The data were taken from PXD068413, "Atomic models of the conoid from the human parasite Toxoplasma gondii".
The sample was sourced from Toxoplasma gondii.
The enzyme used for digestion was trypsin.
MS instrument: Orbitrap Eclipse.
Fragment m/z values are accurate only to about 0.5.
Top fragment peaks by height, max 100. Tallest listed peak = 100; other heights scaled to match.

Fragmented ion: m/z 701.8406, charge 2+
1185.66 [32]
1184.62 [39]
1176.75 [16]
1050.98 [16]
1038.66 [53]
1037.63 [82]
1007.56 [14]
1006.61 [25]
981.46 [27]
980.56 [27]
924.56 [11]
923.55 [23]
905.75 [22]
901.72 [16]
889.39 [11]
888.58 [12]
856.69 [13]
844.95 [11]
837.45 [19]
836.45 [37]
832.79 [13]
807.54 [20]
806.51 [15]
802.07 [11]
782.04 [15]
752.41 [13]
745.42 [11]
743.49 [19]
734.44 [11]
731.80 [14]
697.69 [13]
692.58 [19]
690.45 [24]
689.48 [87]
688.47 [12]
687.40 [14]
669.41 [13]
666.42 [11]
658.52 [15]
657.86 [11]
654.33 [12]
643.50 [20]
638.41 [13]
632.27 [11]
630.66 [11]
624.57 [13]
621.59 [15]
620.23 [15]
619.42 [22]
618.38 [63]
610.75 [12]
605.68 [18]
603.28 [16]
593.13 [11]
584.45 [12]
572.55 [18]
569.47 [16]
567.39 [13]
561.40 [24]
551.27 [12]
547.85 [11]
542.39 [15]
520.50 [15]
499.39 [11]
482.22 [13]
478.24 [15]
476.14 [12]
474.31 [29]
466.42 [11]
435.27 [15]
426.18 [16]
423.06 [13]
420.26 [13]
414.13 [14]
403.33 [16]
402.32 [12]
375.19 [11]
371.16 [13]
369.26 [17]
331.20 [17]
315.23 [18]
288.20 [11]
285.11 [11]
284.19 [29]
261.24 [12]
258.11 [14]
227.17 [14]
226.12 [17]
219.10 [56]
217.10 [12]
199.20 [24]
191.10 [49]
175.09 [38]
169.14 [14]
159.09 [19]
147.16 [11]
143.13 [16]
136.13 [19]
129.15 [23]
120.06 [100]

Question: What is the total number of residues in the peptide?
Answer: Number of residues: 14.

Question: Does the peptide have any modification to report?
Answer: No modification to report.

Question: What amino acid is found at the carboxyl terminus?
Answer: Arginine, written R.

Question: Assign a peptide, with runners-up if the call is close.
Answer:
1) AFFGGSFAGSALDR (0.99)

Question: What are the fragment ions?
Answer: 120.06 = F immonium, 175.09 = y1, 191.10 = a2, 219.10 = b2, 403.33 = y3, 474.31 = y4, 561.40 = y5, 567.39 = b6, 618.38 = y6, 619.42 = y6 isotope, 666.42 = y13++, 689.48 = y7, 690.45 = y7 isotope, 836.45 = y8, 837.45 = y8 isotope, 923.55 = y9, 924.56 = y9 isotope, 980.56 = y10, 1037.63 = y11, 1038.66 = y11 isotope, 1184.62 = y12, 1185.66 = y12 isotope